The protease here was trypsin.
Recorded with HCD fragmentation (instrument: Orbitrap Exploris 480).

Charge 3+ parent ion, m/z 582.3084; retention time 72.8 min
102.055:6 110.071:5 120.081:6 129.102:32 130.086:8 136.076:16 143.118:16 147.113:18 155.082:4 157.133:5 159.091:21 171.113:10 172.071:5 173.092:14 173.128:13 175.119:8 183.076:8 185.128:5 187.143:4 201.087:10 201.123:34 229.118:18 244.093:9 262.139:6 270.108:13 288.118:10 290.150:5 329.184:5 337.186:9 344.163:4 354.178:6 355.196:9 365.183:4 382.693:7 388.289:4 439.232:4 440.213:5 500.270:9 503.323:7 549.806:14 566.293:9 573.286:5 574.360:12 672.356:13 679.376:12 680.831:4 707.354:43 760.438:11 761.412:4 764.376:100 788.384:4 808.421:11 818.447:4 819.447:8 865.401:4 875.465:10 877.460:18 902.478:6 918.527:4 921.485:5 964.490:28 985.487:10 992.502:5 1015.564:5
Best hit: DLVKESPTDWADLKK
Probability correct: 0.99
Not ruled out: none
Precursor mass error: -0.5 ppm
Intensity explained: 28%
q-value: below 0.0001
Order not shown by the fragments: D1-L2, V3-S6, P7-T8, L13-K14
Annotation: Imm-E at 102.055; y1-H2O at 129.102; y1-NH3 at 130.086; y1 at 147.113; Imm-W at 159.091; a2 at 201.123; b2 at 229.118; y3 at 388.289; y4 at 503.323; y5 at 574.360; b6 at 672.356; y6 at 760.438; y7 at 875.465; b9 at 985.487
Probably mixed in: EASLGPC(cam)FGVK (2+, m/z 582.79): b2 at 201.087; b3 at 288.118; y6 at 707.354; y7 at 764.376; y8 at 877.460; y9 at 964.490